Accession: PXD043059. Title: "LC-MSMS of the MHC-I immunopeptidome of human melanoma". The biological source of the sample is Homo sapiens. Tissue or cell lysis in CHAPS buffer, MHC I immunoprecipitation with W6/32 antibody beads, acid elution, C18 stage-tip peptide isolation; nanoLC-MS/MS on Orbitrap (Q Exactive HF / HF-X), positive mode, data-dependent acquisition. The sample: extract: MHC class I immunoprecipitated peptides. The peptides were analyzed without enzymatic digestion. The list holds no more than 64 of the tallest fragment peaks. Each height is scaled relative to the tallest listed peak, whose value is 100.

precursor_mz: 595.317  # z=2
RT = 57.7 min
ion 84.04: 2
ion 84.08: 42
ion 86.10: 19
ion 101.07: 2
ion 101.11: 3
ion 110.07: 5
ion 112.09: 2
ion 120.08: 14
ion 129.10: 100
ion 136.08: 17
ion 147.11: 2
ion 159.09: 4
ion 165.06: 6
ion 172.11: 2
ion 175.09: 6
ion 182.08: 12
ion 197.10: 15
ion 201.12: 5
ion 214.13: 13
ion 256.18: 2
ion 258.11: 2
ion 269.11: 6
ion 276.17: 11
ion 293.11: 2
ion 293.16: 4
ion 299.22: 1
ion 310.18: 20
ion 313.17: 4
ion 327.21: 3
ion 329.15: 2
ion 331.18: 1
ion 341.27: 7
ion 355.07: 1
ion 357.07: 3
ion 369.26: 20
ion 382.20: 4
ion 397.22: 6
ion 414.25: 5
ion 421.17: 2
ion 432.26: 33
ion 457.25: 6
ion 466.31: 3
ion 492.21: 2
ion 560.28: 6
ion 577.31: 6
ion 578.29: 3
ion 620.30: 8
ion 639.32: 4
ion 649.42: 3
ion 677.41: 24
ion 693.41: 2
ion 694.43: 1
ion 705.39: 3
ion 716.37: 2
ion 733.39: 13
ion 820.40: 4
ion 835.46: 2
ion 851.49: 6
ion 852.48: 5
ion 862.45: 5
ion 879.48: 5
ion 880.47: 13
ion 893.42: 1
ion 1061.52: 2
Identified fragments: 182.08 (y1 +Y) | 310.18 (y2 +K) | 1061.52 (y8) | 457.25 (b4) | 620.30 (b5 +Y) | 733.39 (b6 +I) | 880.47 (b7 +F) | 293.16 (y2-17) | 716.37 (b6-17) | 862.45 (b7-18) | 101.11 (a1) | 329.15 (int AQE) | 421.17 (int QEY) | 84.04 (immonium E-18) | 84.08 (immonium K-17) | 86.10 (immonium L/I) | 101.07 (immonium Q) | 120.08 (immonium F) | 136.08 (immonium Y)
Proposed peptide: KAQEYIFKY - 99%
Modified residues: none; Formula: C58H84N12O15; Matched intensity: 35%; Cleavages seen: 6 of 8; Species: Homo sapiens